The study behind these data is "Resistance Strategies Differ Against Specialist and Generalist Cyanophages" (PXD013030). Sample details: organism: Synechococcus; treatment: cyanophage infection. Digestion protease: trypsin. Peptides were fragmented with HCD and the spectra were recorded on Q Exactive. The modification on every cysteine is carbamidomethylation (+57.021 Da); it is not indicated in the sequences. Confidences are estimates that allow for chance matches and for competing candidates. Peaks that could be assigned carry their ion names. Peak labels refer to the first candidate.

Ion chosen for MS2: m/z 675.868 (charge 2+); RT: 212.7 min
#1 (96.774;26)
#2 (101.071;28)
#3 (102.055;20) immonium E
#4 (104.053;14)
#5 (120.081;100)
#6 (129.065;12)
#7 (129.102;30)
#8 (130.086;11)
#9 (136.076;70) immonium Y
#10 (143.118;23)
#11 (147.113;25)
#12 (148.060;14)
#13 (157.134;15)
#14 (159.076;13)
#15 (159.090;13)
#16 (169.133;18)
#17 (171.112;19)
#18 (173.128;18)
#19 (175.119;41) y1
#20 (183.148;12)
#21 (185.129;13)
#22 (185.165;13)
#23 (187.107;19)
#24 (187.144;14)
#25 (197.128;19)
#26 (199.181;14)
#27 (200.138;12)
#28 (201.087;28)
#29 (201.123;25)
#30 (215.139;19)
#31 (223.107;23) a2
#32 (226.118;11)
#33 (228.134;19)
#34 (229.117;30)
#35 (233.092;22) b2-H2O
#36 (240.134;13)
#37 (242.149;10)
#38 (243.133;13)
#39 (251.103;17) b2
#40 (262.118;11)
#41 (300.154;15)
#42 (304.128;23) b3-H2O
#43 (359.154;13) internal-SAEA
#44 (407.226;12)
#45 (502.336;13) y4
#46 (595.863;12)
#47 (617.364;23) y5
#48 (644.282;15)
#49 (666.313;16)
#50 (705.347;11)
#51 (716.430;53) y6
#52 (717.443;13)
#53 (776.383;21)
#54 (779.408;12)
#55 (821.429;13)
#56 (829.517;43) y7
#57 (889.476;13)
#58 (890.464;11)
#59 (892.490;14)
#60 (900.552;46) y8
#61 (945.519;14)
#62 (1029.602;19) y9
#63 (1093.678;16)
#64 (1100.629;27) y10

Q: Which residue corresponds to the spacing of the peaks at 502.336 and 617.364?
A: For a gap of 115.028, the match is aspartate (D), with residue mass 115.027.

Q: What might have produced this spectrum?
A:
- YSAEAIVDTILR (confidence 99%)

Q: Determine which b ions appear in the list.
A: b2.

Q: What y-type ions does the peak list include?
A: y1, y4, y5, y6, y7, y8, y9 and y10.

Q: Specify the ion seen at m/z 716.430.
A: The signal at m/z 716.430 corresponds to y6, namely the last 6 residues (VDTILR), charge 1+.

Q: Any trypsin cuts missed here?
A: Missed sites: 0.